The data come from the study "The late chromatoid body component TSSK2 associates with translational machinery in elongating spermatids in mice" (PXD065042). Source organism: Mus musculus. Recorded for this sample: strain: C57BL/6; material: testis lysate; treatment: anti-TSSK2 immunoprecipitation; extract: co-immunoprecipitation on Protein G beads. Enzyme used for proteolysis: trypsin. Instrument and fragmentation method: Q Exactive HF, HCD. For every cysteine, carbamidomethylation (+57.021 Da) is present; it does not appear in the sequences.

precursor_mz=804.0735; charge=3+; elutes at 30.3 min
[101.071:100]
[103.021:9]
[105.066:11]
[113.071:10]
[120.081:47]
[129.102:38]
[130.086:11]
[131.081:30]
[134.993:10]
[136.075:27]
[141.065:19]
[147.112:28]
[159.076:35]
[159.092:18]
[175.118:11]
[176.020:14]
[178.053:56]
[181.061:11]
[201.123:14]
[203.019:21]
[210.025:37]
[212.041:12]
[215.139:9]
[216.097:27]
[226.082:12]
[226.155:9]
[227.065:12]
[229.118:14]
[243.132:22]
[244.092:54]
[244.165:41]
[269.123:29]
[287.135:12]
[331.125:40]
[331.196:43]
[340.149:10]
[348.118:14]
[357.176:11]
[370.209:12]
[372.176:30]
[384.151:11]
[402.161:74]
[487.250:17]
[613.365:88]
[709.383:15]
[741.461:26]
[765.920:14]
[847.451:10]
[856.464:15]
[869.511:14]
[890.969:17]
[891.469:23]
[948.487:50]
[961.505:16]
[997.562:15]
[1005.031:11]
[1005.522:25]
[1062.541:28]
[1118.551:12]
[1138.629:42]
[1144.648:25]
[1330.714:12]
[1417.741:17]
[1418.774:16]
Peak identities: 101.071 Imm-Q; 613.365 y6; 402.161 b4; 244.092 internal QD; 948.487 y16(2+); 120.081 Imm-F; 331.196 y3; 244.165 y2; 331.125 internal SQD; 129.102 y1-18; 159.076 b2; 131.081 a2; 269.123 b3-18; 1062.541 y18(2+); 147.112 y1; 136.075 Imm-Y; 216.097 internal SQ; 741.461 y7; 1144.648 y10; 891.469 y15(2+) iso1; 141.065 b2-18; 159.092 Imm-W; 890.969 y15(2+); 1417.741 y12; 709.383 y12(2+); 997.562 y9; 765.920 y13(2+); 229.118 internal DI; 869.511 y8; 201.123 internal LS; 1330.714 y11; 287.135 b3; 370.209 internal PGKS; 384.151 b4-18; 1005.031 y17(2+); 130.086 y1-17; 357.176 internal QDI; 847.451 y14(2+); 226.155 y2-18
Leading candidate: ASQDIN(deam)SYLSWFQQKPGKSPK
P(correct): 98%
Mods: deamidation on N6
Theoretical neutral mass: 2409.1965 Da
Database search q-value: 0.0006
Observed mass: 2409.199 Da